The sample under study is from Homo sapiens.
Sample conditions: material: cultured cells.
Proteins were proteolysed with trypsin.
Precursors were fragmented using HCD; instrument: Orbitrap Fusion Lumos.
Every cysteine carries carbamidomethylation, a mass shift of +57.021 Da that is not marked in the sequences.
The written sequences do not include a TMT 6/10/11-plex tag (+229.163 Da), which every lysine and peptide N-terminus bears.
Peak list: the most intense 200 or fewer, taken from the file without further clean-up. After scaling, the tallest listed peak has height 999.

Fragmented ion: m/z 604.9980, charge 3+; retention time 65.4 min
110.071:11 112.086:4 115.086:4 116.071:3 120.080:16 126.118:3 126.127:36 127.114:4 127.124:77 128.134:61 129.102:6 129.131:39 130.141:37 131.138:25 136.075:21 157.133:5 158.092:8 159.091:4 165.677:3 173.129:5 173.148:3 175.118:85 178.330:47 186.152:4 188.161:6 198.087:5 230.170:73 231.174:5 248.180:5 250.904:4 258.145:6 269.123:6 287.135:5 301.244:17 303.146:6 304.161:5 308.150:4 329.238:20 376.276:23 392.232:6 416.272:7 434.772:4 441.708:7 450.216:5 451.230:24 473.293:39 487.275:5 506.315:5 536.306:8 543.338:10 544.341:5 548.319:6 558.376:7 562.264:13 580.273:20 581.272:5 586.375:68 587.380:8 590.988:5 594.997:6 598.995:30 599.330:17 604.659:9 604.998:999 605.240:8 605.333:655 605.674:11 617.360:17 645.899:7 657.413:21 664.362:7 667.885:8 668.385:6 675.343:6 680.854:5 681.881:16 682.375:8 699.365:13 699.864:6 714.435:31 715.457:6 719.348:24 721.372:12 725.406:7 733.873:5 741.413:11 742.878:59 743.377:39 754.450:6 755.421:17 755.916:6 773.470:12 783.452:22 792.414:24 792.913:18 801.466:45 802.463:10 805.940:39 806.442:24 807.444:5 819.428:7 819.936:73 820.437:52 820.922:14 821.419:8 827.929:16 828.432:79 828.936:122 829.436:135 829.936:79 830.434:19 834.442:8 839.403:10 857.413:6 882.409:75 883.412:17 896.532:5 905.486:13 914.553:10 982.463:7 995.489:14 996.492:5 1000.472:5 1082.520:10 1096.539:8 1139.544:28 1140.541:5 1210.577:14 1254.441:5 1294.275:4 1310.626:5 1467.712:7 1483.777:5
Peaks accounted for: 112.09 -> immonium R-NH3, 120.08 -> immonium F, 126.12 -> reporter ion, 126.13 -> reporter ion, 127.12 -> reporter ion, 128.13 -> reporter ion, 129.13 -> reporter ion, 130.14 -> reporter ion, 131.14 -> reporter ion, 136.08 -> immonium Y, 158.09 -> y1-NH3, 175.12 -> y1, 230.17 -> whole tag, 231.17 -> whole tag isotope, 258.15 -> internal SGL, 287.14 -> y2-NH3, 301.24 -> a1, 304.16 -> y2, 329.24 -> b1, 416.27 -> b2, 441.71 -> y6-NH3++, 451.23 -> y3, 473.29 -> b3, 562.26 -> y4-H2O, 580.27 -> y4, 581.27 -> y4 isotope, 586.38 -> b4, 587.38 -> b4 isotope, 599.00 -> precursor-H2O+++, 599.33 -> precursor-H2O+++ isotope, 605.00 -> precursor+++, 605.33 -> precursor+++ isotope, 617.36 -> b10++, 657.41 -> b5, 681.88 -> b11++, 699.37 -> y12++, 699.86 -> y12++ isotope, 714.44 -> b6, 719.35 -> y5-NH3, 733.87 -> y13-H2O++, 742.88 -> y13++, 743.38 -> y13++ isotope, 755.42 -> b12++, 755.92 -> b12++ isotope, 773.47 -> a7, 783.45 -> b7-H2O, 801.47 -> b7, 802.46 -> b7 isotope, 819.94 -> b13++, 820.44 -> b13++ isotope, 882.41 -> y6-NH3, 883.41 -> y6-NH3 isotope, 896.53 -> b8-H2O, 914.55 -> b8, 995.49 -> y7-NH3, 996.49 -> y7-NH3 isotope, 1082.52 -> y8-NH3, 1139.54 -> y9-NH3, 1140.54 -> y9-NH3 isotope, 1210.58 -> y10-NH3, 1467.71 -> y13-NH3
Top hit: VSGLAGSIYREFER
Probability correct: 0.99
Lower-ranked matches: none in contention
Elemental formula: C78[13C]4H130N21[15N]O24
Calculated mass: 1811.9733 Da
Precursor mass error: -0.6 ppm